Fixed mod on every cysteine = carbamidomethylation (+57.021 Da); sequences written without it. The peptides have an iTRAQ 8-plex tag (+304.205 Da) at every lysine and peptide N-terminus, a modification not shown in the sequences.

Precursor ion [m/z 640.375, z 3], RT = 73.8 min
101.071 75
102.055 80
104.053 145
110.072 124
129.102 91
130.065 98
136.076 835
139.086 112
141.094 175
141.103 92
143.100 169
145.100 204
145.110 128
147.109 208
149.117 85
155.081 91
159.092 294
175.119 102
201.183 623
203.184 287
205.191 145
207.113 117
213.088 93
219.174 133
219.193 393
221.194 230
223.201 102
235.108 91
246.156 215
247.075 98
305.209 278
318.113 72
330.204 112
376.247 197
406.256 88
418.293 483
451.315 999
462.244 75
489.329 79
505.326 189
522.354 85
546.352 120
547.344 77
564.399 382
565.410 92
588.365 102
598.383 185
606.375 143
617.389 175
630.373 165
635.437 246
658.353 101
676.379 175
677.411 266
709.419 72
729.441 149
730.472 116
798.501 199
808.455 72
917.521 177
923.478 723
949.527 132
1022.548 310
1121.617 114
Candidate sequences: {"TVTAMDVVYALK": "secure, 99%"}
PTMs: only the fixed ones; Calculated monoisotopic mass: 1918.1059 Da; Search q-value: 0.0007; Source protein: Histone H4 (H4C1, P62805); Organism: Homo sapiens; Order taken from the database: none
What each peak is: 451.315: y1+, 136.076: Imm-Y, 923.478: b6+, 564.399: y2+, 1022.548: b7+, 305.209: tag ion, 677.411: b4+, 635.437: y3+, 798.501: y4+, 505.326: b2+, 104.053: Imm-M, 606.375: b3+, 1121.617: b8+, 588.365: b3-H2O+, 406.256: b1+, 808.455: b5+, 318.113: AMD internal

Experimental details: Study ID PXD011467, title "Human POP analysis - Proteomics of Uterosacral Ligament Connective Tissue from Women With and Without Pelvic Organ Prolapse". The sample material stems from Homo sapiens. Sample conditions: material: uterosacral ligament connective tissue. Proteins were cut into peptides with trypsin. The spectra were recorded on Q Exactive.